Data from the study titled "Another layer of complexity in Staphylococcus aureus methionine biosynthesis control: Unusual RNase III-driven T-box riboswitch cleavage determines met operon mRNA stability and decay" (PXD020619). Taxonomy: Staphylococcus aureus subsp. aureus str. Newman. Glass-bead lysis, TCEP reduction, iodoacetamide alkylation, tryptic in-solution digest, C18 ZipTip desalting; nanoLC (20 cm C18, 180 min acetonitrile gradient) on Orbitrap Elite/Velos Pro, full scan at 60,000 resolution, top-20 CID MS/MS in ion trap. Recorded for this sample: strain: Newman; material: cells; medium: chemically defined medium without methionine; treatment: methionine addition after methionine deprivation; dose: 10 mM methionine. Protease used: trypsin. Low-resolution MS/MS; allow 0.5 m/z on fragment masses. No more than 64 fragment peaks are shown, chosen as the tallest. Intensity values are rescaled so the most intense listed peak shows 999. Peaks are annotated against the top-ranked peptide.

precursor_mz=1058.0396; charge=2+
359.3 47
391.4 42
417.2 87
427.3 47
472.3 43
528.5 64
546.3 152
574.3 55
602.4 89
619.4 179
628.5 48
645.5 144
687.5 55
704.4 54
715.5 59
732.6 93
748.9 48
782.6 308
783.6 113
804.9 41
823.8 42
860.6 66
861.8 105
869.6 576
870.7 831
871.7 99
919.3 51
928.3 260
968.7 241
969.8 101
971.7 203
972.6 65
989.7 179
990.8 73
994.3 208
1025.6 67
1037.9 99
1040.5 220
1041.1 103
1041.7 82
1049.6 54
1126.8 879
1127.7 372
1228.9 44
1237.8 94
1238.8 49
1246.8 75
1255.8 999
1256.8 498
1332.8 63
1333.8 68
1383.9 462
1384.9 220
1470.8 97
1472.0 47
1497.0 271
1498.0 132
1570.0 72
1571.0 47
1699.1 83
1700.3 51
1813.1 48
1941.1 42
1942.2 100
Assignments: 546.3 y4, 645.5 y5 +V, 782.6 y6 +H, 869.6 y7 +S, 968.7 y8 +V, 1126.8 y10 +AS, 1255.8 y11 +E, 1383.9 y12 +K, 1497.0 y13 +L, 870.7 y15^2 +NE, 928.3 y16^2 +D, 619.4 b5, 732.6 b6 +L, 860.6 b7 +K, 989.7 b8 +E, 1246.8 b11 +ASV, 1333.8 b12 +S, 1470.8 b13 +H, 1570.0 b14 +V, 1699.1 b15 +E, 1941.1 b17 +IE, 1237.8 y11-H2O, 861.8 y15-H2O^2, 919.3 y16-H2O^2, 359.3 b3-NH3, 472.3 b4-H2O, 602.4 b5-NH3, 715.5 b6-NH3, 971.7 b8-H2O, 1228.9 b11-H2O, 704.4 a6, 783.6 y6 iso1, 969.8 y8 iso1, 990.8 b8 iso1, 1127.7 y10 iso1, 1256.8 y11 iso1, 1384.9 y12 iso1, 1472.0 b13 iso1, 1498.0 y13 iso1, 1571.0 b14 iso1, 1700.3 b15 iso1
Proposed sequence: FIDNELKEASVSHVEIER (confidence 99%)
Elemental formula: C92H147N25O32; Calculated mass: 2114.0644 Da; Error: +0.1 ppm; Matched intensity: 83%; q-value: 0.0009; Species: Staphylococcus aureus; Order not shown by the fragments: F1-I2, N4-E5, A9-S10, I16-E17